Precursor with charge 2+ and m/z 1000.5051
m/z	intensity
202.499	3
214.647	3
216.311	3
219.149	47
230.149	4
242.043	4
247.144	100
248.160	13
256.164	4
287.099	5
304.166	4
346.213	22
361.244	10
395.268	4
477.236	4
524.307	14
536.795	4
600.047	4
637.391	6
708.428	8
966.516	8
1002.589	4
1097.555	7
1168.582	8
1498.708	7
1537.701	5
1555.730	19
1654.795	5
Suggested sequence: VFVVGGGDTAMEEALYLTK
Assignment confidence: very strong
Elemental formula: C90H142N20O29S
Share of listed intensity explained: 88%
Bond coverage: 12 of 18
Protein match: Thioredoxin reductase (trxB, Q8KE48)
Species: Chlorobaculum tepidum
Precursor neutral mass: 1998.996 Da
Residues the ladder does not order: V1-F2, G6-T9, T18-K19
Fragment assignments:
ion	m/z
a2+	219.149
y2-H2O+	230.149
b2+	247.144
y2+	248.160
internal VVG	256.164
internal GGGD	287.099
b3+	346.213
y3+	361.244
internal EALY	477.236
y4+	524.307
y5+	637.391
y6+	708.428
y8+	966.516
y9+	1097.555
y10+	1168.582
y14+	1498.708
y15+	1555.730
y16+	1654.795

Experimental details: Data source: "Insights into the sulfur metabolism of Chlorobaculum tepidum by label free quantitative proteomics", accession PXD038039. Species: Chlorobaculum tepidum TLS. For digestion, trypsin was used. Fragmented using HCD.